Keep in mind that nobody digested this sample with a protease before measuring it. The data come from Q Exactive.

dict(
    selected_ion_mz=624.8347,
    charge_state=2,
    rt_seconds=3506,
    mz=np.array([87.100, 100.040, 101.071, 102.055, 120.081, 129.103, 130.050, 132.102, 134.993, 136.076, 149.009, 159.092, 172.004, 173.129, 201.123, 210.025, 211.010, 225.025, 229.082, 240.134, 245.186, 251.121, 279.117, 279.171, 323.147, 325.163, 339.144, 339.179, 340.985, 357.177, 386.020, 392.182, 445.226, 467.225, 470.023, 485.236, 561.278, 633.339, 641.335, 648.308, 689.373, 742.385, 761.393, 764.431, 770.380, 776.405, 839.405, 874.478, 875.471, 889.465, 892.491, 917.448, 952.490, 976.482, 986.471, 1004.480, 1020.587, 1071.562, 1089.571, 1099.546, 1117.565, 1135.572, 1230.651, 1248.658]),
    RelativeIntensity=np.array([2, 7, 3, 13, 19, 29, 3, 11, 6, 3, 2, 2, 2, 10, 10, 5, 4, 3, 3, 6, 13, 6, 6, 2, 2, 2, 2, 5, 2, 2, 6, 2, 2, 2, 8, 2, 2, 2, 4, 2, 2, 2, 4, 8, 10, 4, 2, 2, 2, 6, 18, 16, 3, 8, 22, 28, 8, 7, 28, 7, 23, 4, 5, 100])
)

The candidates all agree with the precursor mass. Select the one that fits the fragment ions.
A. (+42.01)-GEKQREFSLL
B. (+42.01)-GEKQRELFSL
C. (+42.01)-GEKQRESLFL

Option A, (+42.01)-GEKQREFSLL. Matched b and y ions by option: 14 for A, 11 for B and 12 for C.

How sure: secure, 99%
Interpreted peaks: 132.10 (y1+ +L) | 245.19 (y2+ +L) | 764.43 (y6+) | 892.49 (y7+ +Q) | 1020.59 (y8+ +K) | 100.04 (b1+ +(+42.01)-G) | 229.08 (b2+ +E) | 357.18 (b3+ +K) | 485.24 (b4+ +Q) | 641.34 (b5+ +R) | 770.38 (b6+ +E) | 917.45 (b7+ +F) | 1004.48 (b8+ +S) | 1117.57 (b9+ +L) | 874.48 (y7-H2O+) | 875.47 (y7-NH3+) | 467.23 (b4-H2O+) | 986.47 (b8-H2O+) | 1099.55 (b9-H2O+) | 742.39 (a6+) | 976.48 (a8+) | 1089.57 (a9+) | 1248.66 (parent+) | 561.28 (internal QREF) | 101.07 (imm Q) | 102.06 (imm E) | 120.08 (imm F)